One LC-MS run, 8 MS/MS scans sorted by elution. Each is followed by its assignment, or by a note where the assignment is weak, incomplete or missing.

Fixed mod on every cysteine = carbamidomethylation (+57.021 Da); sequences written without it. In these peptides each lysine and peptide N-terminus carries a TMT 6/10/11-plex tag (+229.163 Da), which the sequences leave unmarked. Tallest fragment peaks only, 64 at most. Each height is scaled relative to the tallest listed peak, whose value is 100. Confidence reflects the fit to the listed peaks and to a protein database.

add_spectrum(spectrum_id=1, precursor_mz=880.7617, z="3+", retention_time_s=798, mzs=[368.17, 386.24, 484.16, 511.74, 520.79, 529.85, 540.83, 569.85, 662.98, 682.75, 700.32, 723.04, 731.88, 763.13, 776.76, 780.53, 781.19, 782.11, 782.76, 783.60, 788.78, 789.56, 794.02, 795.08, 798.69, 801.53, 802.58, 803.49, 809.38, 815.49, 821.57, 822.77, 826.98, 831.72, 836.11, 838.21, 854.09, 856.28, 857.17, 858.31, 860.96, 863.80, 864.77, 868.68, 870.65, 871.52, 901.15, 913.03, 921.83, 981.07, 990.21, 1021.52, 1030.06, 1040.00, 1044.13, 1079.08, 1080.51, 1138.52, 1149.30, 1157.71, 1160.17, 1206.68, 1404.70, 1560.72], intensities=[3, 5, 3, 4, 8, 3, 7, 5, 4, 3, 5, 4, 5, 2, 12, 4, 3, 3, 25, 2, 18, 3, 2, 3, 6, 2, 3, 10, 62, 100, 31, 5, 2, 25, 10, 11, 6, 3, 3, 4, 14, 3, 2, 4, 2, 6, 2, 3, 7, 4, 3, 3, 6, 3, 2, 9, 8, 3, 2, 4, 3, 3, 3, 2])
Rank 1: SS(ph)PAAKPGST(ph)PSRPS(ph)SAK [very low, 30%]; SS(ph)PAAKPGST(ph)PSRPSS(ph)AK [very low, 30%]; SS(ph)PAAKPGS(ph)TPSRPS(ph)SAK [very low, 10%]; SS(ph)PAAKPGS(ph)TPSRPSS(ph)AK [very low, 10%]
Localization is not certain.
Fragment matches, taking the likeliest candidate:
- 386.24: b2-H3PO4
- 484.16: b2
- 520.79: y8-H3PO4²⁺
- 569.85: y8²⁺
- 700.32: y5-H3PO4
- 731.88: y12-H3PO4²⁺
- 795.08: b12-H3PO4²⁺
- 1030.06: y16-H3PO4²⁺
- 1079.08: y16²⁺
- 1080.51: b6
- 1138.52: y8
- 1404.70: b10-H3PO4
- 1560.72: y12

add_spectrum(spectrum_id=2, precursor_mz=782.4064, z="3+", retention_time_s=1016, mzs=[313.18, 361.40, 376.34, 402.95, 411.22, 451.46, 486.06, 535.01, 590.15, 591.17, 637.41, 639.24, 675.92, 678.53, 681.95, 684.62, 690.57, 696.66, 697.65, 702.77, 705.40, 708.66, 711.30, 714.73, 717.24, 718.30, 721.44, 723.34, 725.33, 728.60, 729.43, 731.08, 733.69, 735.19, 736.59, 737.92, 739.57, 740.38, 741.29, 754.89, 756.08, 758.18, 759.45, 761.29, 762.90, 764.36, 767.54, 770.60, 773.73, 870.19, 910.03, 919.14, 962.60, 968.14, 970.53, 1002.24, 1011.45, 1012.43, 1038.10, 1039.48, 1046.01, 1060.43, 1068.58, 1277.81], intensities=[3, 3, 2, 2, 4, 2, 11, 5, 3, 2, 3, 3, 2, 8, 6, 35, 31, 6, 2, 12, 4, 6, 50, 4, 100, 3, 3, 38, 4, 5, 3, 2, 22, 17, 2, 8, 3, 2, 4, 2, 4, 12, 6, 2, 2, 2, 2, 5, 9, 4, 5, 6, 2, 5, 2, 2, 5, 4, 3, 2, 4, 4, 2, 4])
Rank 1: T(ph)PTS(ph)SGKPS(ph)AKK [low, 55%]; T(ph)PT(ph)SSGKPS(ph)AKK [very low, 30%]; T(ph)PTSS(ph)GKPS(ph)AKK [very low, 10%]
Localization is not certain.
Fragment matches, taking the likeliest candidate:
- 376.34: y1
- 411.22: b1
- 486.06: y5-H3PO4²⁺
- 733.69: y2 or y7-NH3²⁺
- 736.59: y8-H3PO4²⁺
- 758.18: b4-H2O or b10-H3PO4²⁺
- 919.14: y11-H3PO4²⁺
- 968.14: y11²⁺
- 970.53: y5-H3PO4
- 1068.58: y5

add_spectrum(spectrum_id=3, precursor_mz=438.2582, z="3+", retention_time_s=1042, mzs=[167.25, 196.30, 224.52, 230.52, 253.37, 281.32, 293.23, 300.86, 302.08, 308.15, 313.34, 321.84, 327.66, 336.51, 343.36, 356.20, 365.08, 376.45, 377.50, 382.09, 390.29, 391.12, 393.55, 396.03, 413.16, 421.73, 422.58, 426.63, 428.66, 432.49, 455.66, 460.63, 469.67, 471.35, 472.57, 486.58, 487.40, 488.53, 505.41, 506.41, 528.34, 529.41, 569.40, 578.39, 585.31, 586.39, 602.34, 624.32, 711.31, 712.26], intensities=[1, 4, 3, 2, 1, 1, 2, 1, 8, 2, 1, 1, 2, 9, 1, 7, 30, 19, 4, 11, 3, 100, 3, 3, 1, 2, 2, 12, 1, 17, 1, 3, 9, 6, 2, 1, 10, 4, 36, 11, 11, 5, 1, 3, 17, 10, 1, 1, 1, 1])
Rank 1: LGAGGGS(-h2o)PEK [fairly high, 90%]
Fragment matches:
- 336.51: y4²⁺
- 365.08: y5²⁺
- 376.45: y1
- 377.50: y1 13C
- 393.55: y6²⁺
- 432.49: precursor-H2O³⁺
- 469.67: b9²⁺
- 471.35: b3
- 487.40: y2-H2O
- 488.53: y2-H2O 13C
- 505.41: y2
- 506.41: y2 13C
- 528.34: b4
- 529.41: b4 13C
- 585.31: b5

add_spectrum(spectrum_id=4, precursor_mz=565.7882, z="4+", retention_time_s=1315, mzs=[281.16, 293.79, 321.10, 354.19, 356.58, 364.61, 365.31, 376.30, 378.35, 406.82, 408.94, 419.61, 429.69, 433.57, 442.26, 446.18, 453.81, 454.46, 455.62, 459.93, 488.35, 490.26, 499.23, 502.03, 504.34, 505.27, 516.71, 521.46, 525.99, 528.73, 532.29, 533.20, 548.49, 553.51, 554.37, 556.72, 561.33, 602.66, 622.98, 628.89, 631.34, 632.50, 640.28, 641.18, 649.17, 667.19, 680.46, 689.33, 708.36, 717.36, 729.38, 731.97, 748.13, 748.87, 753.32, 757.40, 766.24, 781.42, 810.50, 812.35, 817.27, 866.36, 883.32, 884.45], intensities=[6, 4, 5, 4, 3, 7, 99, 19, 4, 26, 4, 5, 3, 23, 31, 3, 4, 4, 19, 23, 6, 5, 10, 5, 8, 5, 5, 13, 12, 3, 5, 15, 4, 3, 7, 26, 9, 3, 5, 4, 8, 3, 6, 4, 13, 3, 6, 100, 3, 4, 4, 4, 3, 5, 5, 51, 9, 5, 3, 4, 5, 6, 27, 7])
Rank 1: PSQVNGAPGS(ph)PTEPAGQK [high, 98%]
Fragment matches:
- 365.31: y5²⁺
- 376.30: y1
- 406.82: b6²⁺
- 442.26: b7²⁺
- 504.34: y2
- 561.33: y3
- 689.33: y11²⁺
- 729.38: y5
- 757.40: b13-H2O²⁺
- 766.24: b13²⁺ or b14-H3PO4²⁺
- 812.35: b6
- 883.32: b7
- 884.45: b7 13C

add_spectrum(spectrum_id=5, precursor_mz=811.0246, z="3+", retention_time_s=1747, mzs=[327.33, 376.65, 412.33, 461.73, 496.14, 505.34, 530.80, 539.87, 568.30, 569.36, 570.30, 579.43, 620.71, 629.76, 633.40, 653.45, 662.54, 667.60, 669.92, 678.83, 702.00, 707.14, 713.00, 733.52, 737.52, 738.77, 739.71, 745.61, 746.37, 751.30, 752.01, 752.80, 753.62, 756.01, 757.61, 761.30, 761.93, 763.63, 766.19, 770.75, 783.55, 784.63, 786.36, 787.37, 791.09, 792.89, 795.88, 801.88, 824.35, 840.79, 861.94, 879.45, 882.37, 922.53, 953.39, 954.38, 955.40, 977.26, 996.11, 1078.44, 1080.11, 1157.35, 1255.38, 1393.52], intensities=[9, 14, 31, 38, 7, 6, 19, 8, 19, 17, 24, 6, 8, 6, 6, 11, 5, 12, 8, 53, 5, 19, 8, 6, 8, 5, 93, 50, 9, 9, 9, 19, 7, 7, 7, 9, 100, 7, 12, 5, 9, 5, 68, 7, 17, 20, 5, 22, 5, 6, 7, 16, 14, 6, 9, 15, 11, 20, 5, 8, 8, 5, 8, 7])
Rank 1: ASAGHVAVSS(ph)PT(ph)PET(ph)GPLQR [fairly high, 90%]; ASAGHVAVS(ph)SPT(ph)PET(ph)GPLQR [very low, 5%]
Localization is not certain.
Fragment matches, taking the likeliest candidate:
- 327.33: b5²⁺ or y6-H3PO4²⁺
- 376.65: b6²⁺ or y6²⁺
- 412.33: b7²⁺
- 461.73: b8²⁺
- 505.34: b9²⁺
- 530.80: y9-H3PO4²⁺
- 539.87: b10-H3PO4²⁺
- 570.30: y5
- 579.43: y10-H3PO4²⁺
- 653.45: b5 or y6-H3PO4
- 678.83: b12-H3PO4²⁺
- 751.30: y6
- 795.88: y13-H2O²⁺
- 879.45: y8-H3PO4
- 882.37: b15-H3PO4²⁺
- 922.53: b8
- 977.26: y8
- 1080.11: b19-H3PO4²⁺

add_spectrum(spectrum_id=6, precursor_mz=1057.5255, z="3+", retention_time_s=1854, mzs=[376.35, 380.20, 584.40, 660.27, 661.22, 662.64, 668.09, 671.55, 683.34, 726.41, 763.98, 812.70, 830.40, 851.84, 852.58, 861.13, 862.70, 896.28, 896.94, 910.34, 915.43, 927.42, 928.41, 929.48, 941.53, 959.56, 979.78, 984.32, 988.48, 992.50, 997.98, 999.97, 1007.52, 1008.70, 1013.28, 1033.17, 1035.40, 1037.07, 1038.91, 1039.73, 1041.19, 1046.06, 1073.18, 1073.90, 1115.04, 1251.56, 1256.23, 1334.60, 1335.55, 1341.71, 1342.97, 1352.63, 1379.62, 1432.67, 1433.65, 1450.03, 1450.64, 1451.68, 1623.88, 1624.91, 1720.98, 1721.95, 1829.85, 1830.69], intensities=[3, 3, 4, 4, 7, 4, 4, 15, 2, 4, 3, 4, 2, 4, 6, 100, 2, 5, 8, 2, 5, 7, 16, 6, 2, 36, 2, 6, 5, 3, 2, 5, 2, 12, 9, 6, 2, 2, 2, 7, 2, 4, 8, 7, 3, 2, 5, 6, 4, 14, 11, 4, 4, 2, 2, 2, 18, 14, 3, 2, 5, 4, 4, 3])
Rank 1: SSQQPS(ph)TPQ(deam)QAPPGQPQQGTFVAHK [low, 40%]; SSQ(deam)QPS(ph)TPQQAPPGQPQQGTFVAHK [very low, 20%]; SSQQ(deam)PS(ph)TPQQAPPGQPQQGTFVAHK [very low, 20%]; SSQQPS(ph)TPQQ(deam)APPGQPQQGTFVAHK [very low, 10%]
Fragment matches, taking the likeliest candidate:
- 584.40: y3
- 660.27: b4
- 671.55: y10²⁺
- 683.34: y4
- 763.98: y12²⁺
- 830.40: y5
- 861.13: y14²⁺
- 927.42: b7-H3PO4
- 988.48: y7
- 1007.52: b7-H2O
- 1073.18: y18²⁺
- 1251.56: b9
- 1256.23: y21²⁺
- 1341.71: y10
- 1352.63: b11-H3PO4
- 1379.62: b10
- 1432.67: b11-H2O
- 1450.64: b11
- 1451.68: b11 13C
- 1623.88: y13
- 1624.91: y13 13C
- 1720.98: y14
- 1721.95: y14 13C
- 1829.85: b15
- 1830.69: b15 13C

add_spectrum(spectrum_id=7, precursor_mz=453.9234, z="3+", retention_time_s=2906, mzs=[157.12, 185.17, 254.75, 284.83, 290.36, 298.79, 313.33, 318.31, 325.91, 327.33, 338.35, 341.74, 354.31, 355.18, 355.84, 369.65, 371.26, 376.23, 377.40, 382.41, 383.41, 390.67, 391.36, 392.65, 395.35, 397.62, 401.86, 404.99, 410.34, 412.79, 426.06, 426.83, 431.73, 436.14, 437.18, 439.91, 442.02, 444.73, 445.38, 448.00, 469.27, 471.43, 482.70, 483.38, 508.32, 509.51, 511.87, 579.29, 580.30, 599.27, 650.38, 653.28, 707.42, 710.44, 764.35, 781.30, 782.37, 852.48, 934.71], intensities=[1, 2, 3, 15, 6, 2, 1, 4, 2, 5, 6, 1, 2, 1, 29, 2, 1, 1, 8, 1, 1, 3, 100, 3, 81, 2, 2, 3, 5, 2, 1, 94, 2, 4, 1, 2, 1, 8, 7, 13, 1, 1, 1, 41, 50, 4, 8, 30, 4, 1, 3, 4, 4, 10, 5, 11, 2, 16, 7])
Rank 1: SLS(-h2o)PGGAALGYR [low, 60%]; S(-h2o)LSPGGAALGYR [very low, 30%]
Localization is not certain.
Fragment matches, taking the likeliest candidate:
- 254.75: y4²⁺
- 290.36: y5²⁺
- 325.91: y6²⁺
- 338.35: y2
- 355.84: b6²⁺
- 377.40: y3-H2O
- 391.36: b7²⁺
- 395.35: y3
- 426.83: b8²⁺
- 448.00: precursor-H2O³⁺
- 483.38: b9²⁺
- 508.32: y4
- 509.51: y4 13C
- 511.87: b10²⁺
- 579.29: y5
- 580.30: y5 13C
- 650.38: y6
- 653.28: b5
- 707.42: y7
- 710.44: b6
- 764.35: y8
- 781.30: b7
- 782.37: b7 13C
- 852.48: b8

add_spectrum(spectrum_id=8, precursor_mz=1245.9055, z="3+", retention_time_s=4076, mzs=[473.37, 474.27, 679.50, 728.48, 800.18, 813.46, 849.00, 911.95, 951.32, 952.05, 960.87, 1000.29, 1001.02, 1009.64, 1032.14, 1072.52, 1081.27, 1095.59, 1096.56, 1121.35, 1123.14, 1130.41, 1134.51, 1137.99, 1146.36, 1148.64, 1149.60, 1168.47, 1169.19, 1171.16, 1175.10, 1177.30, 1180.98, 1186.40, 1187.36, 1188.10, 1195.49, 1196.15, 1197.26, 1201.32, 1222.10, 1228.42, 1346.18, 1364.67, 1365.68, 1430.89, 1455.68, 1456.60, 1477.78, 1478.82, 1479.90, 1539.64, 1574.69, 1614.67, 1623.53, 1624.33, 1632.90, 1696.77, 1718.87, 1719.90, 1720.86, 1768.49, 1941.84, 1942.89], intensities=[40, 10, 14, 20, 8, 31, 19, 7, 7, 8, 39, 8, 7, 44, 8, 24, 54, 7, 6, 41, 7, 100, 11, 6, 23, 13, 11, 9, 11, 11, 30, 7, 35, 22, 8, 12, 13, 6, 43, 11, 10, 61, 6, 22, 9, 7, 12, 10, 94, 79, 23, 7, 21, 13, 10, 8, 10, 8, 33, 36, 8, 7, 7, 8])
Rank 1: TNLTSQSSTTNLPGSPGS(ph)PGSPGS(ph)PGS(ph)PGSVPK [medium, 65%]; TNLTSQSSTTNLPGSPGS(ph)PGS(ph)PGSPGS(ph)PGSVPK [very low, 15%]
Localization is not certain.
Fragment matches, taking the likeliest candidate:
- 473.37: y2
- 474.27: y2 13C
- 679.50: y12-H3PO4²⁺
- 728.48: y12²⁺ or b5-H2O
- 813.46: y6
- 849.00: y15²⁺
- 911.95: y17-H3PO4²⁺
- 952.05: y17-H2O²⁺
- 960.87: y17²⁺
- 1009.64: y18²⁺
- 1072.52: y20-H2O²⁺
- 1081.27: y20²⁺ or y21-H3PO4²⁺
- 1130.41: y21²⁺
- 1134.51: y9
- 1137.99: y22-H3PO4²⁺
- 1169.19: b23-H3PO4²⁺
- 1186.40: y22²⁺
- 1364.67: b11
- 1365.68: b11 13C
- 1455.68: y12
- 1456.60: y12 13C
- 1477.78: b12
- 1478.82: b12 13C
- 1574.69: b13
- 1696.77: y15
- 1718.87: b15
- 1719.90: b15 13C
- 1941.84: b18-H3PO4
- 1942.89: b18-H3PO4 13C

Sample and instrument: The sample originates from Homo sapiens. Experimental condition: strain: HEK293T; material: cells; extract: phosphopeptide enrichment (Fe-NTA); fraction: 5. enzyme=trypsin. The measurements used Orbitrap Fusion Lumos as the mass spectrometer and CID for fragmentation. MS2 resolution: low (0.5 m/z tolerance).